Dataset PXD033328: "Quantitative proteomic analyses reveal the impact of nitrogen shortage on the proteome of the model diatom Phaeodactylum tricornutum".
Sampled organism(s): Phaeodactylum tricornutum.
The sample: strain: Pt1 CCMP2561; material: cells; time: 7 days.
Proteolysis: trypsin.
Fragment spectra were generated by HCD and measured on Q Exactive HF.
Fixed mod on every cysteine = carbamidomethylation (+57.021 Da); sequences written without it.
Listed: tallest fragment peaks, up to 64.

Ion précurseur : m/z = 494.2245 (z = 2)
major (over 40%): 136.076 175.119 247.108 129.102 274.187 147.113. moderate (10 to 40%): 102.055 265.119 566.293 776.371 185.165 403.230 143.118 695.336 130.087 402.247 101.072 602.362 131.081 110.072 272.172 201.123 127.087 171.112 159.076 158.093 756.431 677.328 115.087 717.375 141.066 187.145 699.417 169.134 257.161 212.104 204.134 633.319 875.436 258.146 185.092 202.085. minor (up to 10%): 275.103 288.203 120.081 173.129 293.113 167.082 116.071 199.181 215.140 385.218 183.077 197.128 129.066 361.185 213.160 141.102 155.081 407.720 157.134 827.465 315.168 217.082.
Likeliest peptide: EYEYEVR (prob. 99%)
PTMs: none
Molecular formula: C44H62N10O16
Monoisotopic mass: 986.4345 Da
Intensity explained: 37%
Cleavages seen: 5 of 6
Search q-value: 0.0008
Source protein: ABC transporter domain-containing protein (PHATRDRAFT_27838, B7G0T6)
Residues: 810-816
Taxon: Phaeodactylum tricornutum
Residues the ladder does not order: E1-Y2
Peak annotations: {"a1": 102.055, "imm Y": 136.076, "y1-NH3": 158.093, "y1": 175.119, "y2-NH3": 257.161, "a2": 265.119, "y2": 274.187, "b2-H2O": 275.103, "b2": 293.113, "y3-H2O": 385.218, "y3": 403.230, "y4": 566.293, "y5-H2O": 677.328, "y5": 695.336}